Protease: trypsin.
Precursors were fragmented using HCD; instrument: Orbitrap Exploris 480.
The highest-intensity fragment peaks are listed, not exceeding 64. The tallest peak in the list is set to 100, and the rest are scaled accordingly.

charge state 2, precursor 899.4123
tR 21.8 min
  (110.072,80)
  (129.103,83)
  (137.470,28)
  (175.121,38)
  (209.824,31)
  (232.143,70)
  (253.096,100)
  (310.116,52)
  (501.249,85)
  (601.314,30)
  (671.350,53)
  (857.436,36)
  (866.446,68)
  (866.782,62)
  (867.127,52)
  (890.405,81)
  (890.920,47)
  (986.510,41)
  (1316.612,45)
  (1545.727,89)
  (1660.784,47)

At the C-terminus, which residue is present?
Arginine (R)

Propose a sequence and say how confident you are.
HDGATSGWESVAVGPDGR
Reliability: 0.90
Also possible: nothing close

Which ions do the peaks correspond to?
- 110.072: imm H
- 175.121: y1
- 232.143: y2
- 253.096: b2
- 310.116: b3
- 501.249: y5
- 671.350: y7
- 857.436: y9
- 890.405: p-H2O++
- 890.920: p-NH3++
- 986.510: y10
- 1316.612: y13
- 1545.727: y16
- 1660.784: y17